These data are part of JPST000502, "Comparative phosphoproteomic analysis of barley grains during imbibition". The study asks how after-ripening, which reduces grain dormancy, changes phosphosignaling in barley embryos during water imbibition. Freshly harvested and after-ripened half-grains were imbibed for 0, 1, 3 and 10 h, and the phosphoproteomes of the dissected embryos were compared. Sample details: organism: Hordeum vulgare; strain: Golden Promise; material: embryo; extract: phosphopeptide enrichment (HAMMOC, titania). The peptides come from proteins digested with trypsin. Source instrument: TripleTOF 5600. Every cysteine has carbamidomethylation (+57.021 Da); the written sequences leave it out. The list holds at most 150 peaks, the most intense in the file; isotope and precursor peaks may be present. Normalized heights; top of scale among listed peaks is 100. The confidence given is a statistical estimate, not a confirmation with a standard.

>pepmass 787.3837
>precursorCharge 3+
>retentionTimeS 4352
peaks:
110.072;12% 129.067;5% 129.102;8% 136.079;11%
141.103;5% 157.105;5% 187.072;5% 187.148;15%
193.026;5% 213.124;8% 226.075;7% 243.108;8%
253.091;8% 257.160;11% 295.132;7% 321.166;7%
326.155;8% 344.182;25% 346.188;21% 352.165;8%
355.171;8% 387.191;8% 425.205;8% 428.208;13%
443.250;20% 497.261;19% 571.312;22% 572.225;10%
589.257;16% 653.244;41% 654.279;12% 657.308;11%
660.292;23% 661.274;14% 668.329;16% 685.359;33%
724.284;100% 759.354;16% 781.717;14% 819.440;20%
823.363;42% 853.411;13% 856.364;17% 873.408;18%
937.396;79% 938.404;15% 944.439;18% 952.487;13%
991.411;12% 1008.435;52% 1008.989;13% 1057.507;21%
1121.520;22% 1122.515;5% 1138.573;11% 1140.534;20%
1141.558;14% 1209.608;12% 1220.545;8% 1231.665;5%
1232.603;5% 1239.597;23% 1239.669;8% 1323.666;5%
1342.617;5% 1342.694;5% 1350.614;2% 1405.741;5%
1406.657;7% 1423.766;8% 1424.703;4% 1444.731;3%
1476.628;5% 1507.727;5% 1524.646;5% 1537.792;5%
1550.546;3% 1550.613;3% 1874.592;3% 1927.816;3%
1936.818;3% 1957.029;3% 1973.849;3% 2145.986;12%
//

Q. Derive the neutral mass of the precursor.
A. Mass (neutral) 2359.129 Da, computed as (m/z − 1.00728) × 3.

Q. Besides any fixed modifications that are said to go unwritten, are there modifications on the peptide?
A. Yes. Modification(s): oxidation on M19.

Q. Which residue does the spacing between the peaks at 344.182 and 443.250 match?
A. The difference is 99.068, which corresponds to valine (V), residue mass 99.068.

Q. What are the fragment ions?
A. 346.188 -> y(3), 653.244 -> y(5), 724.284 -> y(6), 823.363 -> y(7), 937.396 -> y(8), 1008.435 -> y(9), 1121.520 -> y(10), 1406.657 -> y(13), 1507.727 -> y(14), 1008.989 -> y(19)++, 2145.986 -> y(20), 344.182 -> b(3), 443.250 -> b(4), 571.312 -> b(5), 685.359 -> b(6), 1140.534 -> b(11), 1239.597 -> b(12), 1423.766 -> b(14), 1537.792 -> b(15), 589.257 -> y(5)-CH4SO, 660.292 -> y(6)-CH4SO, 759.354 -> y(7)-CH4SO, 944.439 -> y(9)-CH4SO, 991.411 -> y(9)-NH3, 668.329 -> b(6)-NH3, 1405.741 -> b(14)-H2O, 187.148 -> a(2), 781.717 -> p-NH3+++, 187.072 -> int(GE), 243.108 -> int(QN), 387.191 -> int(TGEV), 938.404 -> y(8) iso1, 1122.515 -> y(10) iso1

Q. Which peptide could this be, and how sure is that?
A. TIEVQNPATGEVLANVACM(+15.99)GNR, 99%

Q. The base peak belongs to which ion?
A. m/z 724.284 is due to y(6), that is, the last 6 residues (ACMGNR), charge 1+.

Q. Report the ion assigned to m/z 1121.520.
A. The ion y(10) accounts for m/z 1121.520: the last 10 residues (LANVACMGNR), charge 1+.